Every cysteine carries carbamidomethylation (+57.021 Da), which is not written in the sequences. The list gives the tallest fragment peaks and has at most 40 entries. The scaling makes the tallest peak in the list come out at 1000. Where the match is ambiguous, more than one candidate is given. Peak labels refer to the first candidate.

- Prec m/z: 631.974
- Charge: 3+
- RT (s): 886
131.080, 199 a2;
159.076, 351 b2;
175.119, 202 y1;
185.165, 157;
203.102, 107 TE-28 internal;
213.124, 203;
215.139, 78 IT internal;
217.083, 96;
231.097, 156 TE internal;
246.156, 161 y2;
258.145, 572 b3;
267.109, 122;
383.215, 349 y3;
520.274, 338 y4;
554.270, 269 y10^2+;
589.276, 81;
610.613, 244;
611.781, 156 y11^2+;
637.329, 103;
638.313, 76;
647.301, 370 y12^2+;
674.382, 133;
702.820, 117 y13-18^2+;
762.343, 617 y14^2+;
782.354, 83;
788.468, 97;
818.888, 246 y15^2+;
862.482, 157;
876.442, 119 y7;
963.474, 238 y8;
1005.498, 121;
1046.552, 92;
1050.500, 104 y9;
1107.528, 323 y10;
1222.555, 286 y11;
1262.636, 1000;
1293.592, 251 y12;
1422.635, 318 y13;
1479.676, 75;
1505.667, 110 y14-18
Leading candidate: SAVITEADGSSNELHHAR
Match probability: 99%
Modified residues: none | Share of listed intensity explained: 68% | Backbone bonds with an ion: 14 of 17 | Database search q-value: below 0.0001 | Measured neutral mass: 1892.900 Da | Residues whose order the peaks leave open: S1-A2, N12-L14

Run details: The sample is from Sordaria macrospora. Experimental condition: strain: R19027 (wild type); genotype: wild type; genome: PRJNA391581; material: mycelium; time: 7 days; medium: BMM liquid medium; method: trypsin digestion, pH 8. Digestion of the proteins employed trypsin.